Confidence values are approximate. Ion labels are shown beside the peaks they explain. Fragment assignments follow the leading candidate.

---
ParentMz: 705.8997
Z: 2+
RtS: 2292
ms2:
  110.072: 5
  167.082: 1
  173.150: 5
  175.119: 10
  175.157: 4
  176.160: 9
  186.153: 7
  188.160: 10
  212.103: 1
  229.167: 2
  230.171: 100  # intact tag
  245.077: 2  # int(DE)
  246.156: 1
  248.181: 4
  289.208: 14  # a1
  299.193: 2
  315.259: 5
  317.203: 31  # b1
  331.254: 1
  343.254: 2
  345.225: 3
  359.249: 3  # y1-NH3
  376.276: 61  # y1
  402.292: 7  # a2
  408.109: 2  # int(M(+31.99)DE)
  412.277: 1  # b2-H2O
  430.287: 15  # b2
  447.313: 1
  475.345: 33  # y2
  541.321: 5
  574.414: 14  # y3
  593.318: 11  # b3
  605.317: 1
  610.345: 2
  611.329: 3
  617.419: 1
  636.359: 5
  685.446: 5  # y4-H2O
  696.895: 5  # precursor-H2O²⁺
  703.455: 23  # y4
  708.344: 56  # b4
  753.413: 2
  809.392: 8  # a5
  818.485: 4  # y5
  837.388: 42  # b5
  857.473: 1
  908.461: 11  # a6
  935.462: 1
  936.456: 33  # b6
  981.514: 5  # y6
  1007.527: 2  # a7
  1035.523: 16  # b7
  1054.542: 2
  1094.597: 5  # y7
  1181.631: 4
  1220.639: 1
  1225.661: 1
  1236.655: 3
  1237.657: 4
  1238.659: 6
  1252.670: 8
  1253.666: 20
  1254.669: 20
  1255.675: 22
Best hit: (+229.16)-SLM(+31.99)DEVVK(+229.16)
Confidence in the match: fairly high
Could also be: nothing close
Modified residues: a TMT 6/10/11-plex tag on the N-terminus, dioxidation on M3 and a TMT 6/10/11-plex tag on K8; Formula: C55[13C]8H109N11[15N]2O20S; Theoretical neutral mass: 1409.7842 Da; Precursor mass error: +0.5 ppm; Explained intensity: 73%; Bonds covered: 7 of 7; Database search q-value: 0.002; Neutral mass: 1409.785 Da; Residues whose order the peaks leave open: none

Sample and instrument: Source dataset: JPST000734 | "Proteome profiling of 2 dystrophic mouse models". Sample: Mus musculus. The sample: strain: C57BL/6 background; material: tibialis anterior muscle; health: mixed: healthy and Duchenne muscular dystrophy models; multiplexed genotypes: wild type, mdx, mdx52 (3 mice each); fraction: IEF fraction 41. Proteins were subjected to digestion with trypsin. How were the spectra acquired? On Q Exactive, using HCD.